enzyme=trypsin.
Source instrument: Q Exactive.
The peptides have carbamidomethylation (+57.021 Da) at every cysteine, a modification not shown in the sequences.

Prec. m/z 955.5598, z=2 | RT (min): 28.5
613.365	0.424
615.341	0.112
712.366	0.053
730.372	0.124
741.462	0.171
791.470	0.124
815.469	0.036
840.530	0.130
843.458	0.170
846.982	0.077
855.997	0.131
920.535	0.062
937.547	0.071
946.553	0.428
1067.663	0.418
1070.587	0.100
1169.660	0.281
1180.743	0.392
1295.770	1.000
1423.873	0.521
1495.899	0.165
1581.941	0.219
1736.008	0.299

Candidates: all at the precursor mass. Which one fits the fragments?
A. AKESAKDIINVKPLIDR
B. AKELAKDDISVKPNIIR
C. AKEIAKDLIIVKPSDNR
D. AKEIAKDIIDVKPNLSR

Answer: A (AKESAKDIINVKPLIDR). The counts of b and y ions that match are 16 for A, 4 for B, 4 for C and 4 for D.

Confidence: firm, 99%
Ions assigned: 613.37 [y5]; 615.34 [b6]; 712.37 [b7-H2O]; 730.37 [b7]; 741.46 [y6]; 791.47 [y14++]; 815.47 [a8]; 840.53 [y7]; 843.46 [b8]; 846.98 [y15-H2O++]; 856.00 [y15++]; 937.55 [y8-NH3]; 946.55 [precursor-H2O++]; 1067.66 [y9]; 1070.59 [b10]; 1169.66 [b11]; 1180.74 [y10]; 1295.77 [y11]; 1423.87 [y12]; 1581.94 [y14]; 1736.01 [b16]